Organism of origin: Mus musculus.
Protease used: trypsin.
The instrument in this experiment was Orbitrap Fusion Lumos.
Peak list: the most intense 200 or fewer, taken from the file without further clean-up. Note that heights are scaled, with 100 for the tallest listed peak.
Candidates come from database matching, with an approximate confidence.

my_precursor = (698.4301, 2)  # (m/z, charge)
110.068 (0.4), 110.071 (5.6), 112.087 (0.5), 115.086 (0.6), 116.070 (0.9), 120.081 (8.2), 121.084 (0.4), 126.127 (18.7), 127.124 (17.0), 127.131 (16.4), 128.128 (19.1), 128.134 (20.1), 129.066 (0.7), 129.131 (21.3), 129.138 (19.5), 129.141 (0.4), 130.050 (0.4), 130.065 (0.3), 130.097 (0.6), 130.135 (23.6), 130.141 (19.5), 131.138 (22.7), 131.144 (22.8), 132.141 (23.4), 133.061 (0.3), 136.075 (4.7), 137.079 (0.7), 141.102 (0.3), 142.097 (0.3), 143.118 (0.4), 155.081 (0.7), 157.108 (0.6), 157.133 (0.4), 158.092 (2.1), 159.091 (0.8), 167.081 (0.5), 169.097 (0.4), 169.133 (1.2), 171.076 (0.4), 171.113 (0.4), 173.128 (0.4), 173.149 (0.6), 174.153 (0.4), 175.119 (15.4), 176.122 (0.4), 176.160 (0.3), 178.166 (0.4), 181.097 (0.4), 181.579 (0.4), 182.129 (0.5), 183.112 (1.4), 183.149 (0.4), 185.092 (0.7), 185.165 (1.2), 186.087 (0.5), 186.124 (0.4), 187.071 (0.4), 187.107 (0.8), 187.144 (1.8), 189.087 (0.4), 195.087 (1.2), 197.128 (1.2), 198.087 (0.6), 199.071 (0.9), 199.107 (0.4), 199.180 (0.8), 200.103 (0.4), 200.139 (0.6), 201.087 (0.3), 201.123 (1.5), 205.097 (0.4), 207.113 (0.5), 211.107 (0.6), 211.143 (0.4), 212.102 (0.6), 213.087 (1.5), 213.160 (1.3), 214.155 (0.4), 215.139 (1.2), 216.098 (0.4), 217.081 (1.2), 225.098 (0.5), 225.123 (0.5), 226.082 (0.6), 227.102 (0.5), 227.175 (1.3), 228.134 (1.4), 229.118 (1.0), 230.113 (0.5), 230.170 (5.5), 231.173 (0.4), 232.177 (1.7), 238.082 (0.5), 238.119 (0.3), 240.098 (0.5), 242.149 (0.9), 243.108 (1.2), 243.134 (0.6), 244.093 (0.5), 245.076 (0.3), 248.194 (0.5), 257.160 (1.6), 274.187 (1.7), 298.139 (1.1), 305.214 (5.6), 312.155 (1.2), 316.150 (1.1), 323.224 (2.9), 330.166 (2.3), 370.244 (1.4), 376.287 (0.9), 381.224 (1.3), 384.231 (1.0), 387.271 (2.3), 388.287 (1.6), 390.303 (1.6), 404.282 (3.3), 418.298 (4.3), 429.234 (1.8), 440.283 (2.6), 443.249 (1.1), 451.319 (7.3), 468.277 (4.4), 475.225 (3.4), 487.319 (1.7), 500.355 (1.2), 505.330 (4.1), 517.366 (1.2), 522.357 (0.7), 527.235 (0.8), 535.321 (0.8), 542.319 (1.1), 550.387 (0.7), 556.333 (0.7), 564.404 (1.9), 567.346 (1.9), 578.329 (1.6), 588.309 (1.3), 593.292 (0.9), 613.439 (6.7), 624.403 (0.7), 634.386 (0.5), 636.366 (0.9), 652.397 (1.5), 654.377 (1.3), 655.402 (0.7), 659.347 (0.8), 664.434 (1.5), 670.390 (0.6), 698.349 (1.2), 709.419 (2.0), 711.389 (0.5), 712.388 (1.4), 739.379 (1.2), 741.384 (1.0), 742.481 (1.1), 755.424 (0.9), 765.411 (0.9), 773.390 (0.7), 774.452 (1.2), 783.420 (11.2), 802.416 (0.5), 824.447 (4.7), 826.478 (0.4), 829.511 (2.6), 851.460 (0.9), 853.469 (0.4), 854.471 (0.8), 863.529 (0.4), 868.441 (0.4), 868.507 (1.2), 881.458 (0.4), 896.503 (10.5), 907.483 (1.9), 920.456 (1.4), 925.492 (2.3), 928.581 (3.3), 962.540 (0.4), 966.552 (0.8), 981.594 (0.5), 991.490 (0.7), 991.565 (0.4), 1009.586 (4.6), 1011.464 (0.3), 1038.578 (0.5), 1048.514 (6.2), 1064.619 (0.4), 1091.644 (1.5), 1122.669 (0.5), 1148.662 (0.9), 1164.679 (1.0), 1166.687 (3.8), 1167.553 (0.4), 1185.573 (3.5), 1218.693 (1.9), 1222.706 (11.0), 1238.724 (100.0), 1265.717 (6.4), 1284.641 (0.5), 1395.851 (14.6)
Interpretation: (+304.21)-YVSELILVR [confident, 99%]
Elemental formula: C59[13C]7H111N13[15N]2O17; Calculated monoisotopic mass: 1394.8458 Da; Matched intensity: 56%; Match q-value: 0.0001; Organism: Mus musculus; Precursor neutral mass: 1394.846 Da; Stretches of unproven order: none
Interpreted peaks:
175.119	y1
274.187	y2
387.271	y3
500.355	y4
613.439	y5
742.481	y6
829.511	y7
928.581	y8
468.277	b1
567.346	b2
654.377	b3
783.420	b4
896.503	b5
1009.586	b6
1122.669	b7
157.108	y1-18
158.092	y1-17
257.160	y2-17
370.244	y3-17
636.366	b3-18
765.411	b4-18
440.283	a1
755.424	a4
868.507	a5
981.594	a6
1395.851	parent
298.139	int(VSE-18)
312.155	int(SEL-18)
316.150	int(VSE)
330.166	int(SEL)
429.234	int(VSEL)
443.249	int(SELI)
112.087	imm(R-17)
136.075	imm(Y)
305.214	cleaved tag
126.127	reporter ion
127.124	reporter ion
127.131	reporter ion
128.128	reporter ion
128.134	reporter ion
129.131	reporter ion
129.138	reporter ion
129.141	reporter ion
130.135	reporter ion
130.141	reporter ion
131.138	reporter ion
131.144	reporter ion
132.141	reporter ion
137.079	imm(Y) 13C
176.122	y1 13C